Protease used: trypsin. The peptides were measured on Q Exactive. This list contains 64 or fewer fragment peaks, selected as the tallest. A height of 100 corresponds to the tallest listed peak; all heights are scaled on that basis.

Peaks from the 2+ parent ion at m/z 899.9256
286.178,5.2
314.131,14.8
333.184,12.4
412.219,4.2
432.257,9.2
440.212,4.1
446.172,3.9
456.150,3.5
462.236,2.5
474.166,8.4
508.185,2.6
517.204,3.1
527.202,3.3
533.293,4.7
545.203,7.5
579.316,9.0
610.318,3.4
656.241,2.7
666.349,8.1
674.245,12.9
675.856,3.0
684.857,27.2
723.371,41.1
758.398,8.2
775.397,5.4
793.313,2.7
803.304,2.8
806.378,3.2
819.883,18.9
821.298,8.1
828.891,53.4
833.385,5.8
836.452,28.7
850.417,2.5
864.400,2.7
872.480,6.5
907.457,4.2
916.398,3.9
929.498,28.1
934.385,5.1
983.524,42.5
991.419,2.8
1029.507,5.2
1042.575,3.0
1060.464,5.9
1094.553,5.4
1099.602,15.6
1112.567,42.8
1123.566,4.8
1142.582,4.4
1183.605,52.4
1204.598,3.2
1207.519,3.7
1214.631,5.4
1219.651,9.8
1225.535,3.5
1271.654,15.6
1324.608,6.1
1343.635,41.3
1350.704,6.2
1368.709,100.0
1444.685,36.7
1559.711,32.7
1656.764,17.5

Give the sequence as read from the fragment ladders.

The precursor sits at m/z 899.9256 with charge 2+, so the neutral mass is 1797.837 Da.

y series, reading in from the C-terminus, initial value water plus a proton (19.018):
y ion 579.316: +560.298 = an open gap
y ion 666.349: +87.033 = S
y ion 723.371: +57.022 = G
y ion 836.452: +113.081 = L/I
y ion 983.524: +147.072 = F
y ion 1112.567: +129.043 = E
y ion 1183.605: +71.038 = A
y ion 1343.635: +160.030 = C(+57.02)
y ion 1444.685: +101.050 = T
y ion 1559.711: +115.026 = D
y ion 1656.764: +97.053 = P
Remaining mass between the last y ion and MH+: 142.08 = tentatively A + A

Result: [142.08]PDTC(+57.02)AEFLGS[560.298], incomplete where a mass is shown. Leu and Ile weigh the same, so both are written L.

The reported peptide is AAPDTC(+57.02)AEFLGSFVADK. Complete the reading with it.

AA weighs 142.074, for the gap of 142.08.
FVADK weighs 560.296, for the gap of 560.298.
The peptide's calculated mass is 1797.824 Da.

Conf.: 99%
Fragment matches: 474.17 (PDTC(+57.02) internal); 508.19 (C(+57.02)AEF internal); 545.20 (PDTC(+57.02)A internal); 579.32 (y5+); 666.35 (y6+); 674.25 (PDTC(+57.02)AE internal); 723.37 (y7+); 819.88 (y15-H2O++); 828.89 (y15++); 836.45 (y8+); 864.40 (y16++); 983.52 (y9+); 1094.55 (y10-H2O+); 1112.57 (y10+); 1183.61 (y11+); 1343.64 (y12+); 1444.69 (y13+); 1559.71 (y14+); 1656.76 (y15+)